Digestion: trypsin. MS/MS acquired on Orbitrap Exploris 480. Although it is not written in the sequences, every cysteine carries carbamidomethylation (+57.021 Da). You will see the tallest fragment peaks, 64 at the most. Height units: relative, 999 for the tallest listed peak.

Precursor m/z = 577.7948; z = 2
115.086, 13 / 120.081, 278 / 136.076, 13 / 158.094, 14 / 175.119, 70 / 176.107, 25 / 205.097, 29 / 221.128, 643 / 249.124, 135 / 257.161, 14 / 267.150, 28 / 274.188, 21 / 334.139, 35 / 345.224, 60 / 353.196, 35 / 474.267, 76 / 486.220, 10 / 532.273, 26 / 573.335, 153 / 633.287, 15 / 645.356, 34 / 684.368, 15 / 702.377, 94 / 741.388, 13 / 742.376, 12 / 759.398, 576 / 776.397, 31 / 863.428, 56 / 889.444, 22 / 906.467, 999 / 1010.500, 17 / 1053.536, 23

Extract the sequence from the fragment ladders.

Precursor at m/z 577.7948 and 2+, hence neutral mass 1153.575 Da.

y fragments, read from the C-terminus, starting with one water and one proton (19.018):
y1 175.119: +156.101 = R
y2 274.188: +99.069 = V
y3 345.224: +71.036 = A
y4 474.267: +129.043 = E
y5 573.335: +99.068 = V
y6 702.377: +129.042 = E
y7 759.398: +57.021 = G
y8 906.467: +147.069 = F
y9 1053.536: +147.069 = F
Gap from the last y ion to MH+: 101.05 = T

TFFGEVEAVR matches; calculated mass 1153.577 Da.

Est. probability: 99%
Peak identities: y1 at 175.12, y2 at 274.19, y3 at 345.22, y4 at 474.27, y5 at 573.34, y6 at 702.38, y7 at 759.40, y8 at 906.47, y9 at 1053.54, b2 at 249.12, y1-17 at 158.09, y2-17 at 257.16, y6-18 at 684.37, y7-18 at 741.39, y7-17 at 742.38, y8-17 at 889.44, a2 at 221.13, FG internal at 205.10, FGE internal at 334.14, immonium F at 120.08